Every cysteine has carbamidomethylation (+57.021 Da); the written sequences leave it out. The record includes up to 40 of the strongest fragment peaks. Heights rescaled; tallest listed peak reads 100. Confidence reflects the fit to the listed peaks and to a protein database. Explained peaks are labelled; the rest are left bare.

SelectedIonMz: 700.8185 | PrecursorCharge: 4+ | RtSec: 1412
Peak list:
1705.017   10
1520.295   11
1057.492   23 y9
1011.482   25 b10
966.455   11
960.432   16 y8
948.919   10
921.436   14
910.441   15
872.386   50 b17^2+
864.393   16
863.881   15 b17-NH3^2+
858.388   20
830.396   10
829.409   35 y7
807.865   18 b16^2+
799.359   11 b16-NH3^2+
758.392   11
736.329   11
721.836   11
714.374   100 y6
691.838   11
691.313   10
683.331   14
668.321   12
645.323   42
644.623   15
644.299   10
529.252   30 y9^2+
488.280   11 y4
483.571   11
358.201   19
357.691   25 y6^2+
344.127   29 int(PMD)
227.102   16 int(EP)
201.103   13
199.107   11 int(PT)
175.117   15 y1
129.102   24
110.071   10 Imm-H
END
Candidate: GPGRPAHNSHPTTCSGEPMDPEEIAR 90%
Mods: only the fixed ones
Theoretical neutral mass: 2799.2453 Da
Precursor error: -0.1 ppm
Bonds covered: 8 of 25
Stretches of unproven order: G1-H10, P11-G16, P21-E22, E23-A25

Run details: Experimental condition: run type: standard. Dissociation method: HCD. The sample consists of synthetic peptides.